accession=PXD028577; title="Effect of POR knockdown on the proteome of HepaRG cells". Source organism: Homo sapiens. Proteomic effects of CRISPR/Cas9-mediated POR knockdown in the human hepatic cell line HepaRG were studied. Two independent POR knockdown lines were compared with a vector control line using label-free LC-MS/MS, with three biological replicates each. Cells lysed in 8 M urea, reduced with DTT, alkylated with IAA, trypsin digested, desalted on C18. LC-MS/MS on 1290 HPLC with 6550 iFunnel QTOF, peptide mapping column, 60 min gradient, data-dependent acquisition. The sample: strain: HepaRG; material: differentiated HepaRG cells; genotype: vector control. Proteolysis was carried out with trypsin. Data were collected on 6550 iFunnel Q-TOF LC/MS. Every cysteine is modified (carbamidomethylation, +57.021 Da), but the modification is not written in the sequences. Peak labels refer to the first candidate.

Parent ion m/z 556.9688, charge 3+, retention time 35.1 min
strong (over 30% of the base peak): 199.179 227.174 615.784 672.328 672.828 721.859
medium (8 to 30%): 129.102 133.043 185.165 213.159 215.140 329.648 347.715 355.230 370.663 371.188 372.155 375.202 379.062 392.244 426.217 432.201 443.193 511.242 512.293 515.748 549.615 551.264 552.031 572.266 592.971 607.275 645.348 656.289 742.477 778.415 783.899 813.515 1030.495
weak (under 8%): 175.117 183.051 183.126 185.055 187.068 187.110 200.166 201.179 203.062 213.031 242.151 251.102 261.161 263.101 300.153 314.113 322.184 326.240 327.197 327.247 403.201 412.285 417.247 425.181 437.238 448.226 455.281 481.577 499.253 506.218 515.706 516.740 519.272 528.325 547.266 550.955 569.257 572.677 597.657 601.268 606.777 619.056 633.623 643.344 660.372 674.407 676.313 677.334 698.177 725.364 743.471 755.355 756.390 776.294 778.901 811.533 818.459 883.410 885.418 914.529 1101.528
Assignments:
175.117  y1 +R
432.201  y3 +PC
569.257  y4 +H
656.289  y5 +S
755.355  y6 +V
883.410  y7 +Q
1030.495  y8 +F
515.748  y8²⁺
1101.528  y9 +A
551.264  y9²⁺
615.784  y10²⁺ +E
672.328  y11²⁺ +L
721.859  y12²⁺ +V
481.577  y12³⁺
519.272  y13³⁺ +L
227.174  b2 +LL
326.240  b3 +V
914.529  b8
606.777  y10-H2O²⁺
607.275  y10-NH3²⁺
199.179  a2
550.955  precursor-H2O³⁺
185.165  internal LV-CO
213.159  internal LV
375.202  internal FQV
455.281  internal LVLE
133.043  imm(C(cam))
672.828  y11²⁺ isotope
Peptide: LLVLEAFQVSHPCR [0.99]
Modified residues: only the fixed ones
Precursor mass error: +1.7 ppm
Matched intensity: 56%
Cleavages seen: 12 of 13
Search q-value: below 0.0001
Residues the ladder does not order: P12-C13